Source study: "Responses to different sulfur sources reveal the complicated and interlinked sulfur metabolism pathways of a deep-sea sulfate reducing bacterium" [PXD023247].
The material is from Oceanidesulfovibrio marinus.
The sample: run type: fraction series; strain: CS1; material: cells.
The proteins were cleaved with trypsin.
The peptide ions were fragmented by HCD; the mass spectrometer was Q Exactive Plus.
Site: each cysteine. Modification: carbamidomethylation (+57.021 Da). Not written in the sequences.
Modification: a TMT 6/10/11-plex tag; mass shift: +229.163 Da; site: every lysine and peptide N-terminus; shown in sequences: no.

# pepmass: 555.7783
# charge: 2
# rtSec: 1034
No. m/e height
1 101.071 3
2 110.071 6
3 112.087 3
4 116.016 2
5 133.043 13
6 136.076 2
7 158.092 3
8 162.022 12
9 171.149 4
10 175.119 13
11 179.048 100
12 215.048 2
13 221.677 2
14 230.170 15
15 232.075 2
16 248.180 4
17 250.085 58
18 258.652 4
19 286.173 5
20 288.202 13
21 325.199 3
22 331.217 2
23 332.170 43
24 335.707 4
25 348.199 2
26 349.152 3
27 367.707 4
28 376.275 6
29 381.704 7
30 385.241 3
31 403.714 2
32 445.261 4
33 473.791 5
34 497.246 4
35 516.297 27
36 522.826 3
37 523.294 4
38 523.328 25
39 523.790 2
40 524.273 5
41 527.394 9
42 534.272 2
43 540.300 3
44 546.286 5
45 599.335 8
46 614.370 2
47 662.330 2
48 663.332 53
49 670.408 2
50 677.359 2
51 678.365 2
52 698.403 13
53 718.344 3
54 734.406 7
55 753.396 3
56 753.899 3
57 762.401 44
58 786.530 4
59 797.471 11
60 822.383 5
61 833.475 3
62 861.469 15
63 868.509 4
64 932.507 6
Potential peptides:
1. TNAM[Oxidation]VVAC | very high, 99%
Modifications: oxidation on M4; Elemental formula: C42[13C]4H80N11[15N]O15S2; Bonds covered: 7 of 7; From protein: Adenylyl-sulfate reductase subunit alpha (DQK91_00230, A0A6P1ZPA3); Position in protein: 224-231; Order not shown by the fragments: none
What each peak is:
imm C(cam): 133.043
y1: 179.048
whole tag: 230.170
y2-H2O: 232.075
y2: 250.085
b1: 331.217
y3: 349.152
b2: 445.261
b3: 516.297
b4-CH4SO: 599.335
b4: 663.332
b5-CH4SO: 698.403
a5: 734.406
b5: 762.401
b6-CH4SO: 797.471
a6: 833.475
b6: 861.469
b7-CH4SO: 868.509
b7: 932.507